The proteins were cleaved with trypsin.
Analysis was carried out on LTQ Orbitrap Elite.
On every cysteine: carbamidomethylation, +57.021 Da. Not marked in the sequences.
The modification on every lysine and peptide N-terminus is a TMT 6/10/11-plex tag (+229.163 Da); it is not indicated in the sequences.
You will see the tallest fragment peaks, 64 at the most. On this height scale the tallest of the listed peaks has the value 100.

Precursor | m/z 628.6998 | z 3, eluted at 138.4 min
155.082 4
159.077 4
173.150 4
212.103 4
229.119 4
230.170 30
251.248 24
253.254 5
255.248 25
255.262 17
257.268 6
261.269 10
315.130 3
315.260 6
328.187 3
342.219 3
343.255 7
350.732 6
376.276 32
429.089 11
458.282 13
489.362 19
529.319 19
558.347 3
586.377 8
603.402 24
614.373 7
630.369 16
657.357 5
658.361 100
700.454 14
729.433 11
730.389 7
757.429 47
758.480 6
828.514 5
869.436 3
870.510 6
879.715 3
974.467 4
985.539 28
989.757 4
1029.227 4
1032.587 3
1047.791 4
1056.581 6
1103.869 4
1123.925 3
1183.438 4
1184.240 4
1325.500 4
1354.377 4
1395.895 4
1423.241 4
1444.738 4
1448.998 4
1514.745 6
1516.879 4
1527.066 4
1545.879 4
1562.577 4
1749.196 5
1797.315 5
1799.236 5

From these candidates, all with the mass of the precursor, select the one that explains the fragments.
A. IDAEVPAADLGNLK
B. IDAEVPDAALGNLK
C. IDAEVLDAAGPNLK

IDAEVLDAAGPNLK, listed as C. The matched b and y ions number 8 for A, 8 for B and 14 for C.

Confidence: 0.99
Assigned peaks: 376.276 is y1, 489.362 is y2, 603.402 is y3, 700.454 is y4, 350.732 is y4²⁺, 828.514 is y6, 343.255 is b1, 458.282 is b2, 529.319 is b3, 658.361 is b4, 757.429 is b5, 870.510 is b6, 985.539 is b7, 1056.581 is b8, 586.377 is y3-NH3, 342.219 is y4-NH3²⁺, 315.260 is a1, 630.369 is a4, 729.433 is a5, 155.082 is internal-GP, 212.103 is internal-PN, 229.119 is internal-EV, 315.130 is internal-DAAG, 328.187 is internal-VLD, 230.170 is tag ion